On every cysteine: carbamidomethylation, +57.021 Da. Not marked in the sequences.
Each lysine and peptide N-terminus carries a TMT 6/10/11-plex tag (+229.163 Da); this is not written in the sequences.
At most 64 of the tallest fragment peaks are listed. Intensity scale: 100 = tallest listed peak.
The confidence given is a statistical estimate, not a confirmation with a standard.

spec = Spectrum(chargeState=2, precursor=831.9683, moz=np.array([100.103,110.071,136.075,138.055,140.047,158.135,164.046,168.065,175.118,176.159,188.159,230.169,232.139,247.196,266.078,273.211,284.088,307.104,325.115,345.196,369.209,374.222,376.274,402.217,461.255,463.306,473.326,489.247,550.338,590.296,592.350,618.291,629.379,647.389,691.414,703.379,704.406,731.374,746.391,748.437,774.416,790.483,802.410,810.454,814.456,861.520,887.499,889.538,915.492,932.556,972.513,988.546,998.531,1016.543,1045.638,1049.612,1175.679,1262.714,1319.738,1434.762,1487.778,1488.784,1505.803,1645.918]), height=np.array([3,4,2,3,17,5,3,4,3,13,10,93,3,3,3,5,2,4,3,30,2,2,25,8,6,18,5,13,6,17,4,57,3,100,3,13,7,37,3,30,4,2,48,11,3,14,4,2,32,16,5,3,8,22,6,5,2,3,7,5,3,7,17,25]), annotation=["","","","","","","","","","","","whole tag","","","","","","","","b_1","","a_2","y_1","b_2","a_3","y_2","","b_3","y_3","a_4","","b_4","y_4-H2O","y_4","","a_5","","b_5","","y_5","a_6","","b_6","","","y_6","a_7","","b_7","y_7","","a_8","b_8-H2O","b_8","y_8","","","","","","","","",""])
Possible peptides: {"DGSEIALTPSSK": "99%"}
Monoisotopic mass: 1661.9242 Da
Error: -1.3 ppm
Cleavages seen: 11 of 11
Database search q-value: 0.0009
Source protein: Neogenin/DCC (A0A0A7LUI7)
Residues: 174-185
Species: Nematostella vectensis

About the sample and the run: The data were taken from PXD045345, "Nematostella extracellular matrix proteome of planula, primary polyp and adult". The sample is from Nematostella vectensis. Experimental condition: material: decellularized mesoglea (extracellular matrix). Protein cleavage by trypsin. The experiment used Q Exactive as its mass spectrometer.